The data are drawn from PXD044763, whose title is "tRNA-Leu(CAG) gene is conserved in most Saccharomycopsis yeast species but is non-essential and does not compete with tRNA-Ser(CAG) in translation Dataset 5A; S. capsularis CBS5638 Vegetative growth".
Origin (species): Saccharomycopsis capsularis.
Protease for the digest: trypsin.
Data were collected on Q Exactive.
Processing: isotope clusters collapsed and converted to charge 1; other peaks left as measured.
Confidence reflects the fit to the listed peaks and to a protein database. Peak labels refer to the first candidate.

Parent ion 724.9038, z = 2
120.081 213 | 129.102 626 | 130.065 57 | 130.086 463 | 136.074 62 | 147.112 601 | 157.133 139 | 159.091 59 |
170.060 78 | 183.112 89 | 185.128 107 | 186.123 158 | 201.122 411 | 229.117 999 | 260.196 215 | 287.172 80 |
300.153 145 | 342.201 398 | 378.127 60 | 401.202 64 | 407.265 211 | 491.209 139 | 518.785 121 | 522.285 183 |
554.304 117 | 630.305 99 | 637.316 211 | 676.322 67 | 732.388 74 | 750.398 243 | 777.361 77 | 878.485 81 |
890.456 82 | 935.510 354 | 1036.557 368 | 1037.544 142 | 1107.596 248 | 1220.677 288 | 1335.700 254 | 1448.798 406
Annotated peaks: 147.112 y1 | 260.196 y2 | 407.265 y3 | 522.285 y4 | 1036.557 y9 | 518.785 y9++ | 1107.596 y10 | 554.304 y10++ | 1220.677 y11 | 1335.700 y12 | 229.117 b2 | 342.201 b3 | 129.102 y1-H2O | 130.086 y1-NH3 | 201.122 a2 | 1448.798 p | 157.133 internal LA-CO | 185.128 internal LA | 186.123 internal GK | 300.153 internal N(deam)LA | 120.081 immonium F
Call: IN(deam)LASGKIEDFLK 0.99
Mods: deamidation on N2; Elemental formula: C66H109N15O21; Calculated monoisotopic mass: 1447.7922 Da; Precursor error: +0.6 ppm; Share of listed intensity explained: 76%; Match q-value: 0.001; Protein match: 40S ribosomal protein S4 (DASC09_021130, A0AAV5QIW6)